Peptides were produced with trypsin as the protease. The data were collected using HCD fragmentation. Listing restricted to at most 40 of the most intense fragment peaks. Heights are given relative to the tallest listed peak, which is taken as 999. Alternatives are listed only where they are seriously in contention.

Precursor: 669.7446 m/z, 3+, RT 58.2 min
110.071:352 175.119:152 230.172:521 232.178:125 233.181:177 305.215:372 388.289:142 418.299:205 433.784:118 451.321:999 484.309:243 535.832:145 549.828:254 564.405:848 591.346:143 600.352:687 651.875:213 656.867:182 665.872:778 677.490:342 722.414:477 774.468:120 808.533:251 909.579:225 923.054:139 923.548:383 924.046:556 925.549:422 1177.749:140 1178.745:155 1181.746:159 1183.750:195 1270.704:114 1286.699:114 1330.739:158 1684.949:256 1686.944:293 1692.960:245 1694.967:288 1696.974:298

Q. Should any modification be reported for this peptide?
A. Yes; a TMTpro tag on the N-terminus, a TMTpro tag on K1 and a TMTpro tag on K9.

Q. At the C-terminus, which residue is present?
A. Lysine, written K.

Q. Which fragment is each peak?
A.
305.22  tag ion
433.78  b2++
451.32  y1+
484.31  b3++
549.83  b4++
564.41  y2+
591.35  b5-H2O++
600.35  b5++
656.87  b6-H2O++
665.87  b6++
677.49  y3+
722.41  b7++
808.53  y4+
909.58  y5+
1270.70  y8+
1330.74  b6+

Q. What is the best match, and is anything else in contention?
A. [TMTpro]-K[TMTpro]ETMTMILK[TMTpro] - 0.99

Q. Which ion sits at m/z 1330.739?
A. m/z 1330.739 represents b6+, namely the first 6 residues (KETMTM), charge 1+.

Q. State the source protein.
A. Ribosomal protein S6 kinase alpha-3 (RPS6KA3, P51812), residues 274 to 282.

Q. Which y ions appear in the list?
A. y1, y2, y3, y4, y5 and y8.

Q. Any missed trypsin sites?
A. The missed-cleavage count is 1, with no cut after K1.